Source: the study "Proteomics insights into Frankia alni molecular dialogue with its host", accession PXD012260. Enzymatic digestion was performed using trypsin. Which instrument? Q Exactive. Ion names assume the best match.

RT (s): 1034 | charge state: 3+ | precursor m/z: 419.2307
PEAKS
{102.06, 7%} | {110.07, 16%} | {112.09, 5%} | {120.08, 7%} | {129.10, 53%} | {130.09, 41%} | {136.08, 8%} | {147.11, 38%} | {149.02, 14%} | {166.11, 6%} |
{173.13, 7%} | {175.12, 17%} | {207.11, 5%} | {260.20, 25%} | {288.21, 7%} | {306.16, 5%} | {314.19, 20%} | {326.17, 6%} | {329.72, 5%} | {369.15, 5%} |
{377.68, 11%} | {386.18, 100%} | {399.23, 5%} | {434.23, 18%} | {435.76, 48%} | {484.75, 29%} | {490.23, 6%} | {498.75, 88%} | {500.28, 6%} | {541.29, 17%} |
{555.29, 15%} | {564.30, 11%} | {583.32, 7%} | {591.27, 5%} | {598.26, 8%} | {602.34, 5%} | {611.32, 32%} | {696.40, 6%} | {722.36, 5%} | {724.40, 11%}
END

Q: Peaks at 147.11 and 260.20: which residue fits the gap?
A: Difference 113.09, in line with leucine or isoleucine (L/I) (residue mass 113.08).

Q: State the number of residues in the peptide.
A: 10 amino acid residues.

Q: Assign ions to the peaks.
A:
102.06 → imm(E)
112.09 → imm(R-NH3)
129.10 → y1-H2O
130.09 → y1-NH3
147.11 → y1
260.20 → y2
329.72 → y5++
369.15 → b3-NH3
377.68 → b6++
386.18 → b3
399.23 → int. RLE
435.76 → y7++
490.23 → b8-NH3++
498.75 → b8++
541.29 → y9-H2O++
555.29 → b9++
598.26 → b5
611.32 → int. PDRLE
724.40 → int. PDRLEL

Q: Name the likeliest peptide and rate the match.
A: RNDPDRLELK
Confidence: confident

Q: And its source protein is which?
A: Large ribosomal subunit protein bL33 (rpmG, Q0RRU1), residues 29 to 38.

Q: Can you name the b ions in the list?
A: b3, b5, b6, b8 and b9.

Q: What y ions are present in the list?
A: y1, y2, y5 and y7.

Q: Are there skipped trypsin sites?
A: Uncut after R1 and R6; total 2.